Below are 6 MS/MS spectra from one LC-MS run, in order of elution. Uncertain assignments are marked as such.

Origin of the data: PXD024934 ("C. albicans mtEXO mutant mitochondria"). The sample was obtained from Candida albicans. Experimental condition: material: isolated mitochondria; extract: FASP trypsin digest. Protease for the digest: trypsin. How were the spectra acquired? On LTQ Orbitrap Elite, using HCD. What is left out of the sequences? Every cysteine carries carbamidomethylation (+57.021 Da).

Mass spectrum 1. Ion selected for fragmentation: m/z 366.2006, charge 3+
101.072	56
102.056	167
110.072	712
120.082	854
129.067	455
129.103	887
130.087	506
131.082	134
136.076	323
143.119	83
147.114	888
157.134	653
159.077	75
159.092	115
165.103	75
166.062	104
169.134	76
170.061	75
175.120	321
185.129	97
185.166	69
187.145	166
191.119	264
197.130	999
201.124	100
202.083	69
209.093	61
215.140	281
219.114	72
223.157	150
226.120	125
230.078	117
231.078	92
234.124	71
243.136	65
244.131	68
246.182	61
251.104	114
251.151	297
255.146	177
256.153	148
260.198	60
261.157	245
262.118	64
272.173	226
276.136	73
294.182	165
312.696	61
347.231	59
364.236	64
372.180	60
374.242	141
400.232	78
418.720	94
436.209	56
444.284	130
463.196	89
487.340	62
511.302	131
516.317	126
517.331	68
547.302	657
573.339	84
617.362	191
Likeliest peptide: EINDLHINK at M+1
Estimated probability: 0.99
Peak labels: a1 102.056 | imm H 110.072 | y1-18 129.103 | y1-17 130.087 | y2^2 131.082 | y1 147.114 | a2 215.140 | b2 243.136 | y2-17 244.131 | y4^2 256.153 | y2 261.157 | y5^2 312.696 | LHI internal 364.236 | y3 374.242 | y7-17^2 418.720 | y4 511.302

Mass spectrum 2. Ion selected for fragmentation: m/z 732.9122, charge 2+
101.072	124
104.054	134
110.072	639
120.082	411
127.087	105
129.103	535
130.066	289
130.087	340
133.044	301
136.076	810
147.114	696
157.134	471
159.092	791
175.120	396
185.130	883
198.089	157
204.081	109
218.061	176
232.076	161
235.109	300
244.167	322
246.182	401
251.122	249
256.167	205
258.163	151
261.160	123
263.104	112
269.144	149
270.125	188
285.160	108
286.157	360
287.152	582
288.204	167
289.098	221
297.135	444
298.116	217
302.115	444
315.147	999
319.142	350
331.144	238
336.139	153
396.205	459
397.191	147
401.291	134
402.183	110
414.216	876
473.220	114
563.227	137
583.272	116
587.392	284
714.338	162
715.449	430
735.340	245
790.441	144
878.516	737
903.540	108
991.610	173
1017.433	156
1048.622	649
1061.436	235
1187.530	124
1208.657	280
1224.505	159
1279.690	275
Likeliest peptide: IAACGLYQSVIIR at M+1
Estimated probability: 0.99
Peak labels: imm Q 101.072 | imm C(cam) 133.044 | imm Y 136.076 | a2 157.134 | y1 175.120 | b2 185.130 | b3 256.167 | y2 288.204 | ACG internal 289.098 | CGL internal 331.144 | y3 401.291 | ACGL internal 402.183 | b5 473.220 | y5 587.392 | y6 715.449 | y7 878.516 | y8 991.610 | y9 1048.622 | y10 1208.657 | y11 1279.690

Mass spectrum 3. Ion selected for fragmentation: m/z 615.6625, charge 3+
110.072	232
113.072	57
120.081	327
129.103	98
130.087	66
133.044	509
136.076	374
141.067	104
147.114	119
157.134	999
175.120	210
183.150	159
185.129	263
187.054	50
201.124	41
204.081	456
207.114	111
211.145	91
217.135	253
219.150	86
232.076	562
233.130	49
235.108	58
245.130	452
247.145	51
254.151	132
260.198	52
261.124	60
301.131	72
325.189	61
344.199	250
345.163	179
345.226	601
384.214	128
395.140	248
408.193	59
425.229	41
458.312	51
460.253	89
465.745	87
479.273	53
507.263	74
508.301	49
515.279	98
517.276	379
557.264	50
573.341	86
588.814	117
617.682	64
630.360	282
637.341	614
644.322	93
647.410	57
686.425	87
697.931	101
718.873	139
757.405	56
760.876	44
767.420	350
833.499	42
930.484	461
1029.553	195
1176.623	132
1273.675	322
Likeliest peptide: LPILFFHDNESPSSLK at M+1
Estimated probability: 0.55
Peak labels: imm H 110.072 | imm F 120.081 | y1-18 129.103 | y1-17 130.087 | y1 147.114 | a2 183.150 | b2 211.145 | y2 260.198 | y10^2 557.264 | y13^2 760.876

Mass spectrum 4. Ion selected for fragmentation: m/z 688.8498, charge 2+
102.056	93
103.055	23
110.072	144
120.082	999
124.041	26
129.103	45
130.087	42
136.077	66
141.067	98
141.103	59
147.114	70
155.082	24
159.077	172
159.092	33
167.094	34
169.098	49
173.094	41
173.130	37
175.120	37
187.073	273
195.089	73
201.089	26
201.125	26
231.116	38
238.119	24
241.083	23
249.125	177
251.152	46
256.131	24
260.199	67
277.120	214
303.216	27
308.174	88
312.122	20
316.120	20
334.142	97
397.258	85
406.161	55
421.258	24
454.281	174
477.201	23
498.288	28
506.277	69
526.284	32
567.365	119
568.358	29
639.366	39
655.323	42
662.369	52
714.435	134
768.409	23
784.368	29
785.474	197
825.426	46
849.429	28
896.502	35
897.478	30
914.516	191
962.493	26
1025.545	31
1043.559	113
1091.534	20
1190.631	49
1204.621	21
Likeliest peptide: GEFEEAFLGHLK
Estimated probability: 0.99
Peak labels: imm E 102.056 | imm H 110.072 | imm F 120.082 | y1-18 129.103 | y1-17 130.087 | y1 147.114 | a2 159.077 | GH-28 internal 167.094 | EA-28 internal 173.094 | b2 187.073 | GH internal 195.089 | EA internal 201.089 | EF-28 internal 249.125 | HL internal 251.152 | y2 260.199 | EF internal 277.120 | LGH internal 308.174 | b3 334.142 | y3 397.258 | EFE internal 406.161 | LGHL internal 421.258 | y4 454.281 | FEEA internal 477.201 | y5 567.365 | y6 714.435 | y7 785.474 | y8-18 896.502 | y8 914.516 | y9-18 1025.545 | y9 1043.559 | y10 1190.631

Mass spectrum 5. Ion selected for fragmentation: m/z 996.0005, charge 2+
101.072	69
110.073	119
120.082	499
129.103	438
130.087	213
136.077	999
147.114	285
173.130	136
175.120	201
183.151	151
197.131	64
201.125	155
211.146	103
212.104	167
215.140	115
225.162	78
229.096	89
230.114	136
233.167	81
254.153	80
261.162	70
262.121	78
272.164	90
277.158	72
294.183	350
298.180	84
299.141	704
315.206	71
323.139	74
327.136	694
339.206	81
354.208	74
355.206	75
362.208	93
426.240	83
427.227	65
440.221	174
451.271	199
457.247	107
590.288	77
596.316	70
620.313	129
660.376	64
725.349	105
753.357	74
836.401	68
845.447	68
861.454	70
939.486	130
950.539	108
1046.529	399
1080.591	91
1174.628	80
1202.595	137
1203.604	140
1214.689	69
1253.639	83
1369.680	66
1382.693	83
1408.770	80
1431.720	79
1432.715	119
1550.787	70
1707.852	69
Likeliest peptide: YYLFNNKPLTDYYFK at M+2
Estimated probability: 0.98
Peak labels: imm F 120.082 | y1-18 129.103 | y1-17 130.087 | imm Y 136.077 | y1 147.114 | PL-28 internal 183.151 | LT-18 internal 197.131 | PL internal 211.146 | LT internal 215.140 | NN internal 229.096 | LF-28 internal 233.167 | LF internal 261.162 | FN internal 262.121 | y2-17 277.158 | y2 294.183 | a2 299.141 | b2 327.136 | b3 440.221 | y3 457.247 | PLTDY internal 590.288 | y4 620.313 | y8 1046.529 | y9 1174.628 | b11 1369.680

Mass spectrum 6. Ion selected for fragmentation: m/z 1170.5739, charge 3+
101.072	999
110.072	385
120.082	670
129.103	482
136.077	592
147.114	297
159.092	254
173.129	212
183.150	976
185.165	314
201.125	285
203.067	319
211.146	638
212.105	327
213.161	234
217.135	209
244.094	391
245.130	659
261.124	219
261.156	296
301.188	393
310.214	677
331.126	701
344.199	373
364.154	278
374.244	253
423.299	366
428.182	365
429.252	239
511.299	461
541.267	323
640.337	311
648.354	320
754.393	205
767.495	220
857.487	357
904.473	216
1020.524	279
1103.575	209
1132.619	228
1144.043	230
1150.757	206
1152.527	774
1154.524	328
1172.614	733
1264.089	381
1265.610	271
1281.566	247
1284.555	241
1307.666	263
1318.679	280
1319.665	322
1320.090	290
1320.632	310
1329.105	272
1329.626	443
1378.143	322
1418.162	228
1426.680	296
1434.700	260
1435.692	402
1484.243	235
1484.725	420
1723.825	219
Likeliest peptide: SDQPIVLVEGGQSTSSEAFQEWIEELHHLNK at M+2
Estimated probability: 0.80
Also possible: SDQPIVLVEGGQSTSSEAFQ(+0.98)EWIEELHHLNK at M+1 0.05
Peak labels for the leading candidate: imm Q 101.072 | imm H 110.072 | imm F 120.082 | y1-18 129.103 | y1 147.114 | imm W 159.092 | b2 203.067 | EGG internal 244.094 | y2 261.156 | PIV internal 310.214 | b3 331.126 | y3 374.244 | PIVL internal 423.299 | b4 428.182 | y4 511.299 | b5 541.267 | b6 640.337 | y5 648.354 | b10-18 1020.524 | y9 1132.619 | y22^2 1264.089 | y10 1318.679 | y23-17^2 1320.090 | y24^2 1378.143 | y25^2 1434.700 | y26^2 1484.243